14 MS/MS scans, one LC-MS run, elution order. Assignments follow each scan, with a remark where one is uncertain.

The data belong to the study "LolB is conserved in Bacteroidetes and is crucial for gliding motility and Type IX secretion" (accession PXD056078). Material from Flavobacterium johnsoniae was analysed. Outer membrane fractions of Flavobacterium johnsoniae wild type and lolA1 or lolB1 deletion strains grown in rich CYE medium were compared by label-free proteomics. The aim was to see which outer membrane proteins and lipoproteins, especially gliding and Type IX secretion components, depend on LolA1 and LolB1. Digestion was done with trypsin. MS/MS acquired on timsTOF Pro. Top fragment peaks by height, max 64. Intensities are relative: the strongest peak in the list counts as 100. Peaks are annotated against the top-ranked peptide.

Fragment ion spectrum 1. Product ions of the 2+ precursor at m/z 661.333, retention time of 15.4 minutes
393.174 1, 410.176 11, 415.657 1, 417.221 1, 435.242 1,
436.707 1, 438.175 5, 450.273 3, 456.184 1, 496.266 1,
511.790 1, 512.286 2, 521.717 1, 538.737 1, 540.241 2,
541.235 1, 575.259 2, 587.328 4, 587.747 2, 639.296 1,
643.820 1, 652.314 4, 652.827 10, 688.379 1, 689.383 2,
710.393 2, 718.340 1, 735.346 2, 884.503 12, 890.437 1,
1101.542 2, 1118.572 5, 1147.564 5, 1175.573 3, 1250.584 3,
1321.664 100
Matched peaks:
450.273 y4
587.328 y5
688.379 y6
884.503 y8
438.175 b4
735.346 b7
436.707 b8++
1175.573 b11
1118.572 y10-NH3
1147.564 a11
652.827 prec-NH3++
1321.664 prec
Rank 1: ADNHPVTHFGVK, 80%

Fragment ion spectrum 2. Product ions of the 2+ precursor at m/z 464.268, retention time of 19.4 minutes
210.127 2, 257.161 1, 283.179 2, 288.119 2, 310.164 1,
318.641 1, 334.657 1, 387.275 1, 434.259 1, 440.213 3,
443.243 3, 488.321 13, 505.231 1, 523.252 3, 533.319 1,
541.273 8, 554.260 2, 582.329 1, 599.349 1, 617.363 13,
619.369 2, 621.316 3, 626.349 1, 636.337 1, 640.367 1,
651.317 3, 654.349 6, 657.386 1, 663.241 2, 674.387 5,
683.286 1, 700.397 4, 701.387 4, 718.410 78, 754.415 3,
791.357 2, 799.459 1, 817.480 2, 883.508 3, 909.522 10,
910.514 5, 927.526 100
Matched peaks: -
Rank 1: no peptide assigned

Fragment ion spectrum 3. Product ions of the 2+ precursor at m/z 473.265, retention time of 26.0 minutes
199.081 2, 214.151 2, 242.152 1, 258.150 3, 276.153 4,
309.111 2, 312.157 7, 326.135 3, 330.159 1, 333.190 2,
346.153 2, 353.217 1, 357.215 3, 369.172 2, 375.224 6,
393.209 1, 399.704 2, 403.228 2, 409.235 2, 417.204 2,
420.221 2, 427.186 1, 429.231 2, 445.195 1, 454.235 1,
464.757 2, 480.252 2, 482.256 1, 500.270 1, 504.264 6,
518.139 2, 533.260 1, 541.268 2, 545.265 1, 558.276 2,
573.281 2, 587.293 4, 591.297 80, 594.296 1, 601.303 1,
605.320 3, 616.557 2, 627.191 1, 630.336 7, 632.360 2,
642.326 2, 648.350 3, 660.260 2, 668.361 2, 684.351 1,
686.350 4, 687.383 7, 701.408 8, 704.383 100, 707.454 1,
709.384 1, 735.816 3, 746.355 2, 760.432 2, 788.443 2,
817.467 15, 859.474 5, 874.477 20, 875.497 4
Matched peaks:
276.153 y2
375.224 y3
504.264 y4
591.297 y5
704.383 y6
817.467 y7
409.235 y7++
874.477 y8
242.152 b3
258.150 y2-H2O
357.215 y3-H2O
573.281 y5-H2O
429.231 y8-NH3++
214.151 a3
464.757 prec-NH3++
445.195 internal-SEVE
Rank 1: AGIISEVEK, 99%
Bonds covered: 7 of 8

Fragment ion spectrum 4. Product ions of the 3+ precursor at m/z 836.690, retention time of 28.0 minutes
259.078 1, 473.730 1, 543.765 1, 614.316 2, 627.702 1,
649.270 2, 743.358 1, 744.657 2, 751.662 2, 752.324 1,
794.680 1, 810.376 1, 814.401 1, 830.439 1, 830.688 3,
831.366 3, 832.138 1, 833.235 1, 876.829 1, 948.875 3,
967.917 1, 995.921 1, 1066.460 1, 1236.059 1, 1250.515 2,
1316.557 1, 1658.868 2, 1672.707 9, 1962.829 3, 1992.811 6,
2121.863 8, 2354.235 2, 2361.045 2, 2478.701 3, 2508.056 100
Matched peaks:
614.316 b6
743.358 b7
814.401 b8
1962.829 b20
830.688 prec-H2O+++
2508.056 prec
Rank 1: GAEKEVEAAEEAPAAEAEAAPATEE + a calcium ion in place of two protons (+37.947 Da) (site open), 40%

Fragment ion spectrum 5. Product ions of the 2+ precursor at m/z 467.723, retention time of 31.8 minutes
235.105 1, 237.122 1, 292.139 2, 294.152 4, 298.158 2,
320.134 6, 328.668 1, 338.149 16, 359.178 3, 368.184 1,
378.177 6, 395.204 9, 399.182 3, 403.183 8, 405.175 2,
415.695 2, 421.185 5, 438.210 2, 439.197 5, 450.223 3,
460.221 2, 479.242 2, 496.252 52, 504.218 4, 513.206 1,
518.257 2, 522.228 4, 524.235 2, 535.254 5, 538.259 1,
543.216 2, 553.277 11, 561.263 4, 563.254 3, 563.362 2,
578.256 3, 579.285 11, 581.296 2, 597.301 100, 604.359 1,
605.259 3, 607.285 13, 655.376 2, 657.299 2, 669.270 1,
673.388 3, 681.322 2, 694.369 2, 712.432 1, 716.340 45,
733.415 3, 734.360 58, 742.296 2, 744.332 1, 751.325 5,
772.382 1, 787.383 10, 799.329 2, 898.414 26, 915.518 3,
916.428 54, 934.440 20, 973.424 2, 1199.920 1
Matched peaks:
395.204 y3
496.252 y4
597.301 y5
734.360 y6
338.149 b3
439.197 b4
378.177 y3-NH3
579.285 y5-H2O
716.340 y6-H2O
787.383 y7-H2O
320.134 b3-H2O
421.185 b4-H2O
522.228 b5-H2O
934.440 prec
Rank 1: EAHTTYGR, 98%
Bonds covered: 4 of 7

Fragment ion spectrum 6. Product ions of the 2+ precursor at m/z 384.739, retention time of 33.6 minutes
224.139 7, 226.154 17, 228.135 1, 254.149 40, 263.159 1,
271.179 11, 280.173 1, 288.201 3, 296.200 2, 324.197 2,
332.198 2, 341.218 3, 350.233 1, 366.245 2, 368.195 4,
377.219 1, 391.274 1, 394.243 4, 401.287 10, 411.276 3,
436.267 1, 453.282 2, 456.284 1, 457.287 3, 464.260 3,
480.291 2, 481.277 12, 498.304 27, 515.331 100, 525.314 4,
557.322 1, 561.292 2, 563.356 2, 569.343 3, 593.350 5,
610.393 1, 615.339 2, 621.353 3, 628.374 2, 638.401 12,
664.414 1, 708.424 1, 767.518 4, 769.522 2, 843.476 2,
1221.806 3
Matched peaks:
288.201 y2
401.287 y3
498.304 y4
569.343 y5
271.179 b3
368.195 b4
481.277 b5
480.291 y4-H2O
254.149 b3-NH3
453.282 a5
Rank 1: KAAD[-18.0106]ILR, 90%
Bonds covered: 4 of 6

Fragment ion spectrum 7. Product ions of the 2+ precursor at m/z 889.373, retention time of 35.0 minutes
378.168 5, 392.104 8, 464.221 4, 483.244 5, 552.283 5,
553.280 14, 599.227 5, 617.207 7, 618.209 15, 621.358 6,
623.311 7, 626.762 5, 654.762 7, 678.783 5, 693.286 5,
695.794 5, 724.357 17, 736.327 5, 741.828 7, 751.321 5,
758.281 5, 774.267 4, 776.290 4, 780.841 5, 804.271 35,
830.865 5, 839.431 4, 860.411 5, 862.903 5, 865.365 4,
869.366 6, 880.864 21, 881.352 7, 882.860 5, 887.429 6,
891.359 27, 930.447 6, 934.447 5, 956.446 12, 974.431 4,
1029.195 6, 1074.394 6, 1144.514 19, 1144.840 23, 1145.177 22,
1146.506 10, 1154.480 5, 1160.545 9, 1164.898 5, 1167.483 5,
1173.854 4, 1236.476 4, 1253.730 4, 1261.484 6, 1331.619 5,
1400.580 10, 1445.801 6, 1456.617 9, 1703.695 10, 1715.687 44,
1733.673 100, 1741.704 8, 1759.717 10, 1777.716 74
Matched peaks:
552.283 y5
623.311 y6
724.357 y7
887.429 y8
1160.545 y10
1400.580 y12
378.168 b3
618.209 b5
804.271 b6
464.221 y4-NH3
956.446 y9-H2O
741.828 y13-NH3++
776.290 a6
880.864 prec-NH3++
Rank 1: YDVSEWSYTAAGNYK and an aluminium ion in place of three protons (+23.958 Da), position not fixed by the fragments, 90%

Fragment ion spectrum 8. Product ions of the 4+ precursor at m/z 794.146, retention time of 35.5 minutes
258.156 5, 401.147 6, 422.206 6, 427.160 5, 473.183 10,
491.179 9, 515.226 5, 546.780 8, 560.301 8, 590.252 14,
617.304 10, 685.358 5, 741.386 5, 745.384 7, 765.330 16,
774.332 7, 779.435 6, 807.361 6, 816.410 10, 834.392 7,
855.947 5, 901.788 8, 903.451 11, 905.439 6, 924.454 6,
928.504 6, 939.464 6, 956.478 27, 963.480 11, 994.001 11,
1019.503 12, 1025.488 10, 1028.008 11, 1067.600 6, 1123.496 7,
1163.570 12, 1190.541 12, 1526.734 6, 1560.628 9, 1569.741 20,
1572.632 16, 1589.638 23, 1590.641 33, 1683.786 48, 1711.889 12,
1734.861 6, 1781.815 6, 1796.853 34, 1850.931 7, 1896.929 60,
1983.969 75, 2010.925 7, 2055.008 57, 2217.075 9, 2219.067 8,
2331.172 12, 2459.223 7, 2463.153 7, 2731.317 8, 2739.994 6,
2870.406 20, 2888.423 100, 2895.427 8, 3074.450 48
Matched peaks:
560.301 y5
745.384 y7
816.410 y8
903.451 y9
855.947 y16++
1896.929 y18
1983.969 y19
2055.008 y20
1028.008 y20++
2331.172 y22
2888.423 y27
963.480 y27+++
3074.450 y28
1025.488 y28+++
422.206 b7++
956.478 b8
1019.503 y20-NH3++
2870.406 y27-H2O
939.464 b8-NH3
258.156 a2
Rank 1: VWDANKELYASN[+0.9840]ALQTTHNLSAQGNLGEK, 70%; else VWDANKELYASNALQTTHN[+0.9840]LSAQGNLGEK, 5%; else VWDANKELYASNALQTTHNLSAQGNLGEK at M+1, 5%

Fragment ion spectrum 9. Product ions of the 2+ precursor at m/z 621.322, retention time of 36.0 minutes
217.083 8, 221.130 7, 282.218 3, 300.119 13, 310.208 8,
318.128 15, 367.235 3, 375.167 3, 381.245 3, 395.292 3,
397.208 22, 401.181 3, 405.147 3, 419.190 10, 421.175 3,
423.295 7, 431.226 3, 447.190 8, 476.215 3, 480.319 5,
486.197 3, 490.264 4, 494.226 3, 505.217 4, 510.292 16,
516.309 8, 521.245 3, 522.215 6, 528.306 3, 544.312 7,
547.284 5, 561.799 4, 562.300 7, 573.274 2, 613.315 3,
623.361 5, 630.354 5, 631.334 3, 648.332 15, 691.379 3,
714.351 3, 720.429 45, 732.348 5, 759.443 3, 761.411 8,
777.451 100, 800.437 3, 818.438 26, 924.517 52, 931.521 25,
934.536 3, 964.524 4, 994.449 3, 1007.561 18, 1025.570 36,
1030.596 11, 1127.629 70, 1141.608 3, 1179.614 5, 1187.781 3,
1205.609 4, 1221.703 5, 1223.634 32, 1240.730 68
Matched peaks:
397.208 y3
510.292 y4
720.429 y6
777.451 y7
924.517 y8
1025.570 y9
217.083 b2
318.128 b3
522.215 b5
732.348 b7
759.443 y7-H2O
1007.561 y9-H2O
561.799 y10-H2O++
300.119 b3-H2O
447.190 b4-H2O
714.351 b7-H2O
494.226 a5
421.175 internal-DTFG
Rank 1: TDTFGPIIYSK, 99%
Bonds covered: 6 of 10

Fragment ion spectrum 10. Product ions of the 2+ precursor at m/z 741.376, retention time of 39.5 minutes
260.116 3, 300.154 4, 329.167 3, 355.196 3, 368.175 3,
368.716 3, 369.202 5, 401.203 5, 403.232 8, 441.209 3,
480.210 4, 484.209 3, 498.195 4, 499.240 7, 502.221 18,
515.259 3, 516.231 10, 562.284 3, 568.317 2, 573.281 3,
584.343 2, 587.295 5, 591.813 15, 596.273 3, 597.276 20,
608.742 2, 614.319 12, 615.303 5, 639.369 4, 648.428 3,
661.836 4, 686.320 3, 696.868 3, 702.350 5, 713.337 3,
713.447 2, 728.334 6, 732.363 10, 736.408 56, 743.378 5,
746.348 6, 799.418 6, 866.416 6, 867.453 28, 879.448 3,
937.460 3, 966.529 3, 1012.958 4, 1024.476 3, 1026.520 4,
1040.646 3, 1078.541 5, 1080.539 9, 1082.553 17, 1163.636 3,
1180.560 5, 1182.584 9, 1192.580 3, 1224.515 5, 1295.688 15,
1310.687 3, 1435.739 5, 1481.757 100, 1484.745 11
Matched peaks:
403.232 y3
639.369 y5
736.408 y6
368.716 y6++
867.453 y7
966.529 y8
1182.584 y10
591.813 y10++
1295.688 y11
300.154 b3
401.203 b4
516.231 b5
615.303 b6
746.348 b7
597.276 b6-H2O
728.334 b7-H2O
596.273 b11-NH3++
732.363 prec-H2O++
1481.757 prec
Rank 1: DALTN[+0.9840]VMPHVEVR, 99%
Bonds covered: 8 of 12

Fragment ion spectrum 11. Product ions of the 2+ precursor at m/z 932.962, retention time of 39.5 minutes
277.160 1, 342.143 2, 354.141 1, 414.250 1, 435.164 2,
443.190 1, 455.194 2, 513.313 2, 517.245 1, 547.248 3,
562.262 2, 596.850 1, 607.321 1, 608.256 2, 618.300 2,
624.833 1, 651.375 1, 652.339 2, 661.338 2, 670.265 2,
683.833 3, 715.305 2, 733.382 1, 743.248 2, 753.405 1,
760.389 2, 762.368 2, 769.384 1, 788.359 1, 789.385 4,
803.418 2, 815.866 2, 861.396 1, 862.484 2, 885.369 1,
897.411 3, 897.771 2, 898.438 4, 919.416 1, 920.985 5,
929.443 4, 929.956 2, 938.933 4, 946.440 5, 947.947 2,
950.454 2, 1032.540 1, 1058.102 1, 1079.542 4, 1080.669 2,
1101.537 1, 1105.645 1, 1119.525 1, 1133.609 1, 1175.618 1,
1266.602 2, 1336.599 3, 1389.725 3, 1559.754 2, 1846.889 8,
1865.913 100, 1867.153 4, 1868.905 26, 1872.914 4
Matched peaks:
414.250 y4
513.313 y5
1133.609 y11
1389.725 y14
547.248 b5
618.300 b6
715.305 b7-NH3
Rank 1: FDNVAANSTN[+0.9840]GLFVAAPR, 60%

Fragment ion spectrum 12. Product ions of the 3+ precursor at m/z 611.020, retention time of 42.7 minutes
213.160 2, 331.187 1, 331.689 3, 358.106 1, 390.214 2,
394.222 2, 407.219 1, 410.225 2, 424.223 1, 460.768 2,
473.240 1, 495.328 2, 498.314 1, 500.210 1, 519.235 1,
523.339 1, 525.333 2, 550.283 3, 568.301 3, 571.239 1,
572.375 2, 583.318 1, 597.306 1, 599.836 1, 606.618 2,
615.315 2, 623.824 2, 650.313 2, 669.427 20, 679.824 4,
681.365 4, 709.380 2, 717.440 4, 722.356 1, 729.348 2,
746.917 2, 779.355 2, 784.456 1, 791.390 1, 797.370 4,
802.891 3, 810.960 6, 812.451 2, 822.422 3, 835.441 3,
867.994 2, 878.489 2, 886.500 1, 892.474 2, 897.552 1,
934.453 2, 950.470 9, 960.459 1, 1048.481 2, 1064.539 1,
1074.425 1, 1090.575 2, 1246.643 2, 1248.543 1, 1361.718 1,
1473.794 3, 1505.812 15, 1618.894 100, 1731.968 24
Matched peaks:
572.375 y5
669.427 y6
784.456 y7
897.552 y8
1505.812 y14
1618.894 y15
1731.968 y16
213.160 b2
Rank 1: VLIDGRPS[-18.0106]NIDPAQLLK, 20%; else VLID[-18.0106]GRPSNIDPAQLLK, 20%
Positional isomers that this scan does not fully resolve.

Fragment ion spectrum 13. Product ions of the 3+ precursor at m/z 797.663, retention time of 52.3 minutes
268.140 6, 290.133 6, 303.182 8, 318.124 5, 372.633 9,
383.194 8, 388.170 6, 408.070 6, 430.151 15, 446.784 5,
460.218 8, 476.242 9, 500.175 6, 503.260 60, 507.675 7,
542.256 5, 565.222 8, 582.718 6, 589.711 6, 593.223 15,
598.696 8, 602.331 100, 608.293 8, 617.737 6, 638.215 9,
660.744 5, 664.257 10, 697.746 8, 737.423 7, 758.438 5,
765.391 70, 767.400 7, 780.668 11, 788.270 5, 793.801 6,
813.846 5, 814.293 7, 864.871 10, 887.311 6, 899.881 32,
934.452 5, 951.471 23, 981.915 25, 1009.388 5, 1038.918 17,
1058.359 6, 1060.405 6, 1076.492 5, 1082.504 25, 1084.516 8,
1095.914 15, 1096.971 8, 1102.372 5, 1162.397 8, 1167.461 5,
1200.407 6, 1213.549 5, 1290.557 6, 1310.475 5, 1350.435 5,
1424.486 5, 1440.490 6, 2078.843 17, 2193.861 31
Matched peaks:
303.182 y2
503.260 y4
602.331 y5
765.391 y6
383.194 y6++
951.471 y7
476.242 y7++
1082.504 y8
1213.549 y9
813.846 y12++
899.881 y14++
1038.918 y16++
430.151 b4
593.223 b5
664.257 b6
1440.490 b12
934.452 y7-NH3
565.222 a5
Rank 1: AENDYATEDFMMWYVAEQR with a sodium ion in place of a proton (+21.982 Da); the site is not settled, 90%

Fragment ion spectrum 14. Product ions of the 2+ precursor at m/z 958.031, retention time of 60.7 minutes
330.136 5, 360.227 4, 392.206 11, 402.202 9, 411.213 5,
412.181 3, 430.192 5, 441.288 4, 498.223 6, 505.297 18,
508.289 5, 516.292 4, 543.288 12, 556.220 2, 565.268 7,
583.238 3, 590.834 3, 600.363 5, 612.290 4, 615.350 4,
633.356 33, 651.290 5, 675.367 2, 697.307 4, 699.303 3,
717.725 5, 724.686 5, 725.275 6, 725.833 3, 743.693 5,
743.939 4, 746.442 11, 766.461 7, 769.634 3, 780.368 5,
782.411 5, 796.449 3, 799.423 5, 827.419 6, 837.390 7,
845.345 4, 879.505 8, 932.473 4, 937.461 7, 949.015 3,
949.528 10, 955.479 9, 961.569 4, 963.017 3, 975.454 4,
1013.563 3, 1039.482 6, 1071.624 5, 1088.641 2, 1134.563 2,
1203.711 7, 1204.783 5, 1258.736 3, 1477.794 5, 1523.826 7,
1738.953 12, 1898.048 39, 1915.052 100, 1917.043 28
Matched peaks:
505.297 y5
633.356 y6
746.442 y7
1088.641 y10
1258.736 y12
430.192 b5
543.288 b6
827.419 b9
955.479 b10
1523.826 b15
615.350 y6-H2O
1071.624 y10-NH3
1738.953 y17-H2O
412.181 b5-H2O
697.307 b8-NH3
937.461 b10-H2O
949.015 prec-H2O++
949.528 prec-NH3++
1915.052 prec
Rank 1: SAN[+0.9840]GVLNGLQTLLQISSAK, 85%
Bonds covered: 9 of 18